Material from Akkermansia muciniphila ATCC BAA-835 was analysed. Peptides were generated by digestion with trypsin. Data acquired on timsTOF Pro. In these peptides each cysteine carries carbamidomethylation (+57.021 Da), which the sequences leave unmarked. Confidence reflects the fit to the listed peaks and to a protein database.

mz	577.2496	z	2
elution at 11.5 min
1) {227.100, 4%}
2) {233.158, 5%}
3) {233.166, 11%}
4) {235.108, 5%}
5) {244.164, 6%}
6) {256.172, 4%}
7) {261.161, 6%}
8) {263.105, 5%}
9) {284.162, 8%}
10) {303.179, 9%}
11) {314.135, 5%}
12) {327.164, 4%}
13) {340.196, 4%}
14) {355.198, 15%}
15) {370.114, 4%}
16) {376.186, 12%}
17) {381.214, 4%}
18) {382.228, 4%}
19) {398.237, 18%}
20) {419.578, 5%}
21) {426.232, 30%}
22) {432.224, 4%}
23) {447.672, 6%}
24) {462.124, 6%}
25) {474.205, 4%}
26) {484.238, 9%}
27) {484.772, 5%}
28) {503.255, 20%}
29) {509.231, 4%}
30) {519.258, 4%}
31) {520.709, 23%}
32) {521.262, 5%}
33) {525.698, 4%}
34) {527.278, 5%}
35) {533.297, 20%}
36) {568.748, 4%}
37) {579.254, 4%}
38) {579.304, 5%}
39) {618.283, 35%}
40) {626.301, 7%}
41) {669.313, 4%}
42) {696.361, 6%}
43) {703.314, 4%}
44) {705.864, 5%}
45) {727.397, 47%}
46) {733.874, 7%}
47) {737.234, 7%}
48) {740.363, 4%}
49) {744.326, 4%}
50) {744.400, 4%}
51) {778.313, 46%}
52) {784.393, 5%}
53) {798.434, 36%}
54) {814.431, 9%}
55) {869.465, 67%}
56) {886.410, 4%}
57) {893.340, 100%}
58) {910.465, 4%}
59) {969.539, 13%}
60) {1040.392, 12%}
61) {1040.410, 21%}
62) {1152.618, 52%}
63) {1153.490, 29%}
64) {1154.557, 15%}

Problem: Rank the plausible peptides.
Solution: LFDCDAEAGR - high

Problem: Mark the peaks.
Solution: 233.166 [a2], 261.161 [b2], 303.179 [y3], 376.186 [b3], 432.224 [y4], 503.255 [y5], 520.709 [y9++], 618.283 [y6], 778.313 [y7], 893.340 [y8], 1040.410 [y9], 1153.490 [prec]
Likely also present: SPVAAPESAVPK (2+), giving 244.164 [y2], 284.162 [b3], 355.198 [b4], 426.232 [b5], 727.397 [y7], 798.434 [y8]